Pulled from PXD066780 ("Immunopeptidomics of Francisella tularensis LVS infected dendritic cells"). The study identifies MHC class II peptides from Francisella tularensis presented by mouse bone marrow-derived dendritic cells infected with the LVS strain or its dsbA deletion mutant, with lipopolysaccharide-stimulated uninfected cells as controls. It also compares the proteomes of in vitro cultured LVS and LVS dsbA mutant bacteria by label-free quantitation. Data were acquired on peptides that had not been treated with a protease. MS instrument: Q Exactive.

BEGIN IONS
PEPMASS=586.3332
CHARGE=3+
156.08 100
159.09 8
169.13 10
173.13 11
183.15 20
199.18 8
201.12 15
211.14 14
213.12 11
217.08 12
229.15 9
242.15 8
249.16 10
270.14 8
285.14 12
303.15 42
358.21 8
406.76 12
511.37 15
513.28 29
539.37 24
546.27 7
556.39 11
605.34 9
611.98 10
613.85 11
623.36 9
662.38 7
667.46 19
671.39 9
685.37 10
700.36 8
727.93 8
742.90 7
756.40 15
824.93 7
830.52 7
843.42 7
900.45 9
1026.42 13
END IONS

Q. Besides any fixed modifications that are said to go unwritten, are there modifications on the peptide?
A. No, nothing to report.

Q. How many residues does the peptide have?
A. Its length is 15 residues.

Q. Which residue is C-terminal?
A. Histidine (H).

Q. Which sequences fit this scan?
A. IIRGVKYNQATPIFH
Assignment confidence: 0.99

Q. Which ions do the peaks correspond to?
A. [(156.08, "y1"), (303.15, "y2"), (513.28, "y4"), (539.37, "b5"), (183.15, "internal PI-CO"), (667.46, "b6"), (511.37, "a5"), (211.14, "internal PI"), (285.14, "y2-H2O"), (406.76, "b7-H2O++"), (613.85, "b11-H2O++"), (685.37, "y6"), (671.39, "b12++"), (358.21, "internal PIF"), (199.18, "a2"), (727.93, "b13++"), (270.14, "internal ATP"), (830.52, "b7"), (662.38, "b12-H2O++")]

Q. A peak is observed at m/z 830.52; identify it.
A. Ion: b7. m/z: 830.52. Corresponds to the first 7 residues (IIRGVKY), charge 1+.

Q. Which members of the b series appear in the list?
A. b5, b6, b7, b12 and b13.